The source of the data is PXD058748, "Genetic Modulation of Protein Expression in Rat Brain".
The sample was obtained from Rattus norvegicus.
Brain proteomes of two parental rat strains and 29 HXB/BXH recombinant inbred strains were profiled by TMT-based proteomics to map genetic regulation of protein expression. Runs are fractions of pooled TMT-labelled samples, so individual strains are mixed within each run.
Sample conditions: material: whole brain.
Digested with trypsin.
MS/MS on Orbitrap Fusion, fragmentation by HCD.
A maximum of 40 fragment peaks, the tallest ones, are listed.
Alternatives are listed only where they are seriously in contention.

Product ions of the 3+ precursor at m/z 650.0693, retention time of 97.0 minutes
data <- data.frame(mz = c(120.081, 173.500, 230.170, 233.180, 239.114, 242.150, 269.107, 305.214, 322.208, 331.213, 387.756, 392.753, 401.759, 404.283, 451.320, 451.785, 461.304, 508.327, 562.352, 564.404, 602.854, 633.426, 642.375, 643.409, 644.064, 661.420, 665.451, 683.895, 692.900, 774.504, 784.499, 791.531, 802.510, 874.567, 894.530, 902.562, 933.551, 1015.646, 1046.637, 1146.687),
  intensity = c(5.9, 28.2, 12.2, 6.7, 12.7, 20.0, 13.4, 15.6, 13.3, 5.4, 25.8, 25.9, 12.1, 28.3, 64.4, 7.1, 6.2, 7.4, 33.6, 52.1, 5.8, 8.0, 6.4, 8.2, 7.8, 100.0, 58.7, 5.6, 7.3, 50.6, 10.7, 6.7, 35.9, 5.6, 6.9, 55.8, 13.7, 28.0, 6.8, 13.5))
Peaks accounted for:
451.32  y1 +K(tmtpro)
564.40  y2 +L
665.45  y3 +T
802.51  y4 +H
401.76  y4^2
933.55  y5 +M
1046.64  y6 +L
404.28  b1 +(tmtpro)-V
461.30  b2 +G
562.35  b3 +T
661.42  b4 +V
774.50  b5 +L
902.56  b6 +Q
1015.65  b7 +L
1146.69  b8 +M
642.38  b9^2 +H
692.90  b10^2 +T
784.50  y4-18
392.75  y4-18^2
643.41  b4-18
683.90  b10-18^2
633.43  a4
874.57  a6
644.06  p-18^3
239.11  internal-HT
242.15  internal-LQ
269.11  internal-MH
305.21  cleaved tag
Interpretation: (tmtpro)-VGTVLQLMHTLK(tmtpro)
ID confidence: confident, 99%
Alternative assignments: none found
Mods: a TMTpro tag on the N-terminus and a TMTpro tag on K12 | Chemical formula: C76[13C]14H156N18[15N]4O22S | Calculated monoisotopic mass: 1947.1836 Da | Bonds covered: 11 of 11 | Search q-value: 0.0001 | Taxon: Rattus norvegicus